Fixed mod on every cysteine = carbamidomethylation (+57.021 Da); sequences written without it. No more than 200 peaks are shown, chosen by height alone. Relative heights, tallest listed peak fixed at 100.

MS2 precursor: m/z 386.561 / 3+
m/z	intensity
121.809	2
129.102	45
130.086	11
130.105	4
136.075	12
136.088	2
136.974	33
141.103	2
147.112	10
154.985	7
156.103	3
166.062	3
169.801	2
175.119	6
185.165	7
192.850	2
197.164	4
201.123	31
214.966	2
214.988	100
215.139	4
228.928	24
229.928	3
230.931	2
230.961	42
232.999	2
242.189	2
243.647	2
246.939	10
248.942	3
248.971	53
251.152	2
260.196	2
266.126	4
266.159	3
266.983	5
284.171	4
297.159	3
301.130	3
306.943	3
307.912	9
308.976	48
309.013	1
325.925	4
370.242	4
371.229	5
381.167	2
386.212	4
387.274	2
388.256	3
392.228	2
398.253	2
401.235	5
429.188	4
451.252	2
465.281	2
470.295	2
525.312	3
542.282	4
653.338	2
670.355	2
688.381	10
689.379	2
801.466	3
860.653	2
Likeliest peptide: DIKIYHQIK (99%)
Formula: C54H88N14O14
Measured neutral mass: 1156.661 Da
Residues whose order the peaks leave open: D1-I2
Fragment annotation:
147.112  y1
260.196  y2
388.256  y3
525.312  y4
688.381  y5
801.466  y6
401.235  y6 2+
465.281  y7 2+
470.295  b4
129.102  y1-H2O
130.086  y1-NH3
370.242  y3-H2O
371.229  y3-NH3
201.123  a2
136.075  Y immonium
130.105  y1-H2O 13C
689.379  y5 13C

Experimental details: For digestion, trypsin was used. Acquired with HCD fragmentation.